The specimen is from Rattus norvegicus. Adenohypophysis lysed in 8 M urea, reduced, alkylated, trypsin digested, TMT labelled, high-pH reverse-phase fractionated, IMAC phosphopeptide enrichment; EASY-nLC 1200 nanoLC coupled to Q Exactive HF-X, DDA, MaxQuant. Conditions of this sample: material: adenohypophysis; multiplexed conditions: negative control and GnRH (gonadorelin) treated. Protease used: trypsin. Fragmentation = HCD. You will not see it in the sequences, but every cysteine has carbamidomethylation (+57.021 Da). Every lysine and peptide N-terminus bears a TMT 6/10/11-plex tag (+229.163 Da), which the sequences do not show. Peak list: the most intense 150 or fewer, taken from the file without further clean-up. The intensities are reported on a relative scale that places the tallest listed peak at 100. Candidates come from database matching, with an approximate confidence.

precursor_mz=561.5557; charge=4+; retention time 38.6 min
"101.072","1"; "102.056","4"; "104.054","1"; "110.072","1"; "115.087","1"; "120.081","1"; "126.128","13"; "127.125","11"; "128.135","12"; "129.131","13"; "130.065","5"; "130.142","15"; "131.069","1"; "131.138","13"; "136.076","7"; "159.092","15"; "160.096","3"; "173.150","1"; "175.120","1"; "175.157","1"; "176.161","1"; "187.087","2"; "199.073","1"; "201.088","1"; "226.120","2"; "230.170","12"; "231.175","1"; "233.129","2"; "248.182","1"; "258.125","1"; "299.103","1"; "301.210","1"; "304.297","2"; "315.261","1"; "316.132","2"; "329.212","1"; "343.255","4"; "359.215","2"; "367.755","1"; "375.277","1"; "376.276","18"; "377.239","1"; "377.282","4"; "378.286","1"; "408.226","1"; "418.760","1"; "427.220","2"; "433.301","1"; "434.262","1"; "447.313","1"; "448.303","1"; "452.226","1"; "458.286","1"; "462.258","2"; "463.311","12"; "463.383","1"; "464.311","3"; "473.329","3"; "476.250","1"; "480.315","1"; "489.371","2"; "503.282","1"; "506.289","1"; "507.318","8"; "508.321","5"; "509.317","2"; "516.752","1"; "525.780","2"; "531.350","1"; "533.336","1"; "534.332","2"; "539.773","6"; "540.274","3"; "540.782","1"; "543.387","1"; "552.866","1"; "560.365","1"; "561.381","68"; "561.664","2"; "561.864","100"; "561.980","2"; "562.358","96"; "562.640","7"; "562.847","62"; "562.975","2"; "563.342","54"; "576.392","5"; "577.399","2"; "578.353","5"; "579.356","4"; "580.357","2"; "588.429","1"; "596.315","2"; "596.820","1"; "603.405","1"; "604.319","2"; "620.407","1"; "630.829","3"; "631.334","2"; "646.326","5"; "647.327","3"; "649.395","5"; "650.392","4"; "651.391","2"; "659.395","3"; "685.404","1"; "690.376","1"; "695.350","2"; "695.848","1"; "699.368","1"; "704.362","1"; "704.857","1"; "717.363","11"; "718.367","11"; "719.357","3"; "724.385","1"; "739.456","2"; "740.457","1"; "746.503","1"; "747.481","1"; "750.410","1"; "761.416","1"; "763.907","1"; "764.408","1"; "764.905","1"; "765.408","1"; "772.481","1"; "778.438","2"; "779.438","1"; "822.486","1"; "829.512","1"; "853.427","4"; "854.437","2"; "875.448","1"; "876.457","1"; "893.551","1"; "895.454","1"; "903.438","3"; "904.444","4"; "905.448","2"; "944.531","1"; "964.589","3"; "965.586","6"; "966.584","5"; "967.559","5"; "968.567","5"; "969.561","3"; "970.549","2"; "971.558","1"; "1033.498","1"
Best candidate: LDHEEPQLSEPYLSK
Confidence: very strong
Also possible: none
Calculated mass: 2242.1887 Da
Matched intensity: 23%
Backbone bonds with an ion: 11 of 14
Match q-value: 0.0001
Order not fixed by the main ion series: H3-E4, P6-Q7, S9-E10
Peak annotations: 376.28 y1+, 463.31 y2+, 576.39 y3+, 739.46 y4+, 418.76 y5++, 343.26 b1+, 458.29 b2+, 724.39 b4+, 853.43 b5+, 427.22 b5++, 539.77 b7++, 596.32 b8++, 630.83 b9-H2O++, 695.35 b10-H2O++, 315.26 a1+, 101.07 immonium Q, 102.06 immonium E, 110.07 immonium H, 136.08 immonium Y, 230.17 tag ion, 126.13 tag reporter, 127.13 tag reporter, 128.14 tag reporter, 129.13 tag reporter, 130.14 tag reporter, 131.14 tag reporter, 231.18 tag ion isotope, 377.28 y1+ isotope, 378.29 y1+ 2nd isotope, 464.31 y2+ isotope, 540.27 b7++ isotope, 577.40 y3+ isotope, 596.82 b8++ isotope, 631.33 b9-H2O++ isotope, 695.85 b10-H2O++ isotope, 740.46 y4+ isotope, 854.44 b5+ isotope
Probable co-eluting peptide: EGTEAWEAAMK, charge 3, m/z 560.96; its peaks: 507.32 y2+, 578.35 y3+, 646.33 b4+, 649.40 y4+, 717.36 b5+, 778.44 y5+, 903.44 b6+